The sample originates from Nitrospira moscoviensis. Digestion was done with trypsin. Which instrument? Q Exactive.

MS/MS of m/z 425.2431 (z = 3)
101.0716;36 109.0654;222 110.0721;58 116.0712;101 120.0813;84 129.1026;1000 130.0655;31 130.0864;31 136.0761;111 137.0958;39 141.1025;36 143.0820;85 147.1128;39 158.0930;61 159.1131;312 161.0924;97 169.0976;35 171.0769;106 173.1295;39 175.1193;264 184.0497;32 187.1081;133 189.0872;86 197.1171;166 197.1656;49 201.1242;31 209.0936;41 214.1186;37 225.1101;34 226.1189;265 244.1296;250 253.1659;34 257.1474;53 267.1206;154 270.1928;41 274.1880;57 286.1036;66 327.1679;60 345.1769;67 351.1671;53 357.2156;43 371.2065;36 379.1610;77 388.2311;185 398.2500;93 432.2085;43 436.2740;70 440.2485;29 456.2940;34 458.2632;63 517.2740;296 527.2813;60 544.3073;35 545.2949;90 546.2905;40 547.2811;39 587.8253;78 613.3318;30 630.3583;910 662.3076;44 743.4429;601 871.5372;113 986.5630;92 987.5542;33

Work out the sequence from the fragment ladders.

Taking the precursor at m/z 425.2431 with its charge of 3+, we get a neutral mass of 1272.707 Da.

For the y series, read from the C-terminus and start from water plus a proton (19.018):
y1 175.1193: +156.1015 = R
y2 274.1880: +99.0687 = V
y3 388.2311: +114.0431 = N
y4 517.2740: +129.0429 = E
y5 630.3583: +113.0843 = L/I
y6 743.4429: +113.0846 = L/I
y7 871.5372: +128.0943 = K
y8 986.5630: +115.0258 = D
What remains between the final y ion and the whole peptide (MH+)? 287.15 = maybe M + R; order not shown

From these steps alone: {287.15}DKLLENVR. Leu and Ile weigh the same, so both are written L.

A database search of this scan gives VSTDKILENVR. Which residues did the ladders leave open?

VST weighs 287.148, for the gap of 287.15.
The whole peptide comes to 1272.704 Da, against 1272.707 measured.

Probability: 99%
Annotated peaks:
158.0930  y1-NH3
159.1131  a2
161.0924  internal-ST-CO
169.0976  b2-H2O
171.0769  internal-ST-H2O
175.1193  y1
187.1081  b2
189.0872  internal-ST
214.1186  internal-NV
244.1296  internal-DK
274.1880  y2
327.1679  internal-TDK-H2O
345.1769  internal-TDK
357.2156  internal-DKI
371.2065  y3-NH3
388.2311  y3
432.2085  internal-STDK
436.2740  y7++
458.2632  internal-TDKI
517.2740  y4
544.3073  y9++
587.8253  y10++
613.3318  y5-NH3
630.3583  y5
743.4429  y6
871.5372  y7
986.5630  y8